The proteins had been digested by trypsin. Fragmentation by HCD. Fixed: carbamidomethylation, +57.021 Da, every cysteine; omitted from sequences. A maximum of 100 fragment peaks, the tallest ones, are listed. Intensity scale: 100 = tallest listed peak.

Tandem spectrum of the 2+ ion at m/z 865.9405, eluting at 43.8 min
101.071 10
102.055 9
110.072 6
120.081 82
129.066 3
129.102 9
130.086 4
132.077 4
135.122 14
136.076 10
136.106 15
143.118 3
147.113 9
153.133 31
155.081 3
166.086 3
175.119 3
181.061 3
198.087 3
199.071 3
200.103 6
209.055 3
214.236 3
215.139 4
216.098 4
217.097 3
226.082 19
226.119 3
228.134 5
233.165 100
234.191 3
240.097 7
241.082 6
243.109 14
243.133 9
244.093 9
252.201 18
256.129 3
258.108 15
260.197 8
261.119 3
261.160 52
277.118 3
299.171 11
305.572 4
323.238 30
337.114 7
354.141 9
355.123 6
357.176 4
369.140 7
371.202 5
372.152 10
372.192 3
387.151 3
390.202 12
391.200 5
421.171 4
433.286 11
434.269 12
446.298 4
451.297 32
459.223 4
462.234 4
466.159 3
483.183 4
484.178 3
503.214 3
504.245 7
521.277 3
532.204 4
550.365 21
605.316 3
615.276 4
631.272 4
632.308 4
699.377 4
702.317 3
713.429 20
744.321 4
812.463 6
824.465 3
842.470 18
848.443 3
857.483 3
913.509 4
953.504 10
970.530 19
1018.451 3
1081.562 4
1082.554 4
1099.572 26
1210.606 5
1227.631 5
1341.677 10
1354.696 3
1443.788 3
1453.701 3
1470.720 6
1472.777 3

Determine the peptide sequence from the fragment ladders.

The precursor ion at m/z 865.9405 carries charge 2+, so its neutral mass is 1729.866 Da.

Start at 19.018 (water plus a proton) and follow the y series from the C-terminus:
y1 153.133: +134.115 = K(+6.02)
y2 252.201: +99.068 = V
y3 323.238: +71.037 = A
y4 451.297: +128.059 = Q
y5 550.365: +99.068 = V
y6 713.429: +163.064 = Y
y7 842.470: +129.041 = E
y8 970.530: +128.060 = Q
y9 1099.572: +129.042 = E
y10 1227.631: +128.059 = Q
y11 1341.677: +114.046 = N
y12 1470.720: +129.043 = E
From the final y ion to the whole peptide (MH+): 260.15 = maybe F + L/I; order not shown

b-ion ladder, read starting at the N-terminus, from a single proton (1.007):
b2 261.160: +260.153 = maybe F + L/I; order not shown
b3 390.202: +129.042 = E
b4 504.245: +114.043 = N
b5 632.308: +128.063 = Q
b 1018.451: +386.143 = an unassigned stretch

The steps fix [260.153 Da]ENQEQEYVQAVK(+6), where a mass stands for residues that they leave open.

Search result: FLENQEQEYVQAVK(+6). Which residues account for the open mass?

- FL: calculated 260.152, observed 260.153
The whole peptide comes to 1729.862 Da, against 1729.866 measured.

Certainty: 99%
Peaks accounted for: 101.071 Imm-Q, 102.055 Imm-E, 120.081 Imm-F, 135.122 y1-H2O, 136.076 Imm-Y, 136.106 y1-NH3, 153.133 y1, 200.103 internal QA, 215.139 internal LE-CO, 216.098 internal EN-CO, 226.082 internal EN-H2O, 228.134 internal VQ, 233.165 a2, 234.191 y2-H2O, 240.097 internal QE-H2O, 243.109 internal NQ, 243.133 internal LE, 244.093 internal EN, 252.201 y2, 258.108 internal QE, 261.160 b2, 299.171 internal VQA, 323.238 y3, 354.141 internal ENQ-H2O, 357.176 internal LEN, 369.140 internal EQE-H2O, 372.152 internal ENQ, 372.192 b3-H2O, 387.151 internal EQE, 390.202 b3, 391.200 internal YVQ, 421.171 internal QEY, 433.286 y4-H2O, 434.269 y4-NH3, 451.297 y4, 462.234 internal YVQA, 504.245 b4, 550.365 y5, 605.316 y10-H2O²⁺, 615.276 b5-NH3, 632.308 b5, 713.429 y6, 744.321 b6-NH3, 824.465 y7-H2O, 842.470 y7, 953.504 y8-NH3, 970.530 y8, 1018.451 b8, 1081.562 y9-H2O, 1082.554 y9-NH3, 1099.572 y9, 1210.606 y10-NH3, 1227.631 y10, 1341.677 y11, 1453.701 y12-NH3, 1470.720 y12